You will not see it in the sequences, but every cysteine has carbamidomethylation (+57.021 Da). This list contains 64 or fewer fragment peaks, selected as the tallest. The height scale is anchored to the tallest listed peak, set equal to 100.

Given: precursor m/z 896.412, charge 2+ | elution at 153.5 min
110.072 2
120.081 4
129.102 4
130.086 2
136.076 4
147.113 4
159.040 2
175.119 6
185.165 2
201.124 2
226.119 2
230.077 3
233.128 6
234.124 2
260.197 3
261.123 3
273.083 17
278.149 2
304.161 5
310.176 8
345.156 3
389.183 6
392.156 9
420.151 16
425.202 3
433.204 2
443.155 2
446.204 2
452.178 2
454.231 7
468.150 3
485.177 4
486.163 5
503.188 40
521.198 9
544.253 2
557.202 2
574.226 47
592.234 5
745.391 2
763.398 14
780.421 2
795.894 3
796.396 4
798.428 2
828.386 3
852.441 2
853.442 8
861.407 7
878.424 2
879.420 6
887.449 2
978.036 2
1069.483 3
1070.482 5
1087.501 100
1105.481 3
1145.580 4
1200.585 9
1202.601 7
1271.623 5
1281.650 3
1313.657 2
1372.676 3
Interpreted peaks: 175.119 y_1 +R, 304.161 y_2 +E, 433.204 y_3 +E, 861.407 y_8, 1087.501 y_10 +PE, 544.253 y_10++, 1200.585 y_11 +I, 1271.623 y_12 +A, 1372.676 y_13 +T, 159.040 b_1 +(+43.01)-D, 273.083 b_2 +N, 420.151 b_3 +F, 521.198 b_4 +T, 592.234 b_5 +A, 1069.483 y_10-H2O, 1070.482 y_10-NH3, 503.188 b_4-H2O, 574.226 b_5-H2O, 392.156 a_3, 120.081 imm. F
Sequence: (+43.01)-DNFTAIPEGTNGVEER (confident)
PTMs: carbamylation on the N-terminus; Formula: C74H114N22O30; Monoisotopic mass: 1790.8071 Da; Backbone bonds with an ion: 10 of 15; Protein match: Dihydropyrimidinase-related protein 3 (DPYSL3, Q14195); Location: 346-361; Taxon: Homo sapiens; Order taken from the database: P7-E8, G9-V13

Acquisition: The sample analysed here came from Homo sapiens. Sample conditions: material: cell line; strain: KURAMOCHI. The protease here was trypsin. Ion dissociation was performed by HCD.